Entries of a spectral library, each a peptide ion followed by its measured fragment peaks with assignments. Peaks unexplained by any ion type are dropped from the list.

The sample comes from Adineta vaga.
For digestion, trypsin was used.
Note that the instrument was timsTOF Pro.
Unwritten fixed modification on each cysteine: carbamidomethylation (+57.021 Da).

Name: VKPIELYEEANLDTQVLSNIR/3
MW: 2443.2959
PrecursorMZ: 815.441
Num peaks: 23
288.201 7 y2
402.246 7 y3
422.157 10 int. YEE
489.281 52 y4
551.297 6 b9(2+)
551.800 6 b9(2+) 13C
602.363 100 y5
701.432 68 y6
829.492 38 y7
930.539 29 y8
972.532 7 b8
1045.562 43 y9
1158.657 18 y10
1172.621 15 b10
1286.666 21 b11
1497.740 8 b13-NH3
1514.781 37 b13
1597.824 17 b14-H2O
1725.862 10 b15-H2O
1743.877 13 b15
1842.942 16 b16
2217.130 17 y19
2444.310 21 precursor
Confidence: confident

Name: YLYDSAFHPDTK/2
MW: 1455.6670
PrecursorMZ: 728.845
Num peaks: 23
277.155 11 b2
279.096 2 int. YD
363.188 3 y3
366.130 4 int. YDS
392.180 3 int. LYD
440.221 3 b3
442.231 2 y4-H2O
460.241 50 y4
555.243 7 b4
579.290 8 y5-H2O
597.300 22 y5
744.369 19 y6
815.405 14 y7
884.428 3 y8-H2O
902.438 34 y8
969.447 6 a8
997.442 14 b8
1017.463 42 y9
1162.521 11 y10-H2O
1180.528 100 y10
1209.522 8 b10
1293.616 27 y11
1456.678 60 precursor
Confidence: confident

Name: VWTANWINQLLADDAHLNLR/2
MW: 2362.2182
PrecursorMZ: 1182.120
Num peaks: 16
286.156 1 b2
402.249 1 y3
555.260 2 b5-NH3
723.431 2 y6
758.363 2 b6
838.448 2 y7
854.420 2 b7-NH3
871.441 2 b7
953.470 2 y8
989.019 1 y17(2+)
1024.510 1 y9
1039.549 1 y18(2+)
1137.607 2 y10
1173.094 4 precursor-H2O(2+)
2078.097 3 y18
2363.226 100 precursor
Confidence: confident

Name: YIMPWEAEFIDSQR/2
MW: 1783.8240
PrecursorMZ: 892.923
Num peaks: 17
249.160 8 a2
277.156 11 b2
284.138 3 int. PW
408.194 4 b3
413.183 5 int. PWE
415.182 2 int. MPW
484.223 3 int. PWEA
544.221 2 int. MPWE
613.262 3 int. PWEAE
618.317 5 y5
765.391 12 y6
820.367 5 b6
965.469 14 y8
1094.512 8 y9
1377.647 100 y11
1508.687 54 y12
1784.834 22 precursor
Confidence: confident